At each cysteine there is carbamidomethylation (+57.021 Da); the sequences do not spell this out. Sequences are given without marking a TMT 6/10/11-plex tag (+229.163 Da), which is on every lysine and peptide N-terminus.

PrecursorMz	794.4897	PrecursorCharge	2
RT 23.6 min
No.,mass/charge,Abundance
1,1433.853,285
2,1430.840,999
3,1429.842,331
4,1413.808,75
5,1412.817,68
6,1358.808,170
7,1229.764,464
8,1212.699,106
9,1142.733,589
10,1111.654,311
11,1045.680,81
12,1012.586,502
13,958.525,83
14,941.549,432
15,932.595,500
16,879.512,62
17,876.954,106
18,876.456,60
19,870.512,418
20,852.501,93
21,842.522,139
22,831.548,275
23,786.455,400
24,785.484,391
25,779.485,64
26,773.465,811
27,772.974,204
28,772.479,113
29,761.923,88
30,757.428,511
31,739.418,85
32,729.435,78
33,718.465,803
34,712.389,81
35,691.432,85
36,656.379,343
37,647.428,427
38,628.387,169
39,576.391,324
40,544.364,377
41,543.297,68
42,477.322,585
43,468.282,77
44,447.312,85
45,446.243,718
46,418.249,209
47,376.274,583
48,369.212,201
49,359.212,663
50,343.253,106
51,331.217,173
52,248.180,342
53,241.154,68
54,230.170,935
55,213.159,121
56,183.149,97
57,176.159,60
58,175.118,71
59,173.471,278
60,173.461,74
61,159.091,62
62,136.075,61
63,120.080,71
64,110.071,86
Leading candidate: ESPITIAAVTK (confidence 99%)
Molecular formula: C66[13C]8H128N14[15N]2O21 | Calculated monoisotopic mass: 1586.9649 Da | Explained intensity: 63% | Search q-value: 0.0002 | Protein: D-xylose 1-dehydrogenase (NADP(+), D-xylono-1,5-lactone-forming) (CTHT_0008410, G0S017) | Position in protein: 222-232 | Precursor neutral mass: 1586.965 Da | Order not shown by the fragments: none
Peak annotations:
m/z 376.27: y1
m/z 477.32: y2
m/z 576.39: y3
m/z 647.43: y4
m/z 718.47: y5
m/z 831.55: y6
m/z 932.60: y7
m/z 1045.68: y8
m/z 1142.73: y9
m/z 1229.76: y10
m/z 359.21: b1
m/z 446.24: b2
m/z 543.30: b3
m/z 656.38: b4
m/z 757.43: b5
m/z 870.51: b6
m/z 941.55: b7
m/z 1012.59: b8
m/z 1111.65: b9
m/z 1212.70: b10
m/z 739.42: b5-H2O
m/z 852.50: b6-H2O
m/z 331.22: a1
m/z 418.25: a2
m/z 628.39: a4
m/z 729.44: a5
m/z 842.52: a6
m/z 785.48: precursor-H2O++
m/z 230.17: whole tag

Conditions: Origin (species): Thermochaetoides thermophila. Conditions of this sample: strain: CGMCC 3.17990; material: mycelium; medium: CCM medium; time: 3 days growth; temperature: 30, 50 and 55 °C mixed in one TMT set; fraction: 10. Digestion protease: trypsin. The fragmentation method was HCD, and the measurements were made on Q Exactive Plus.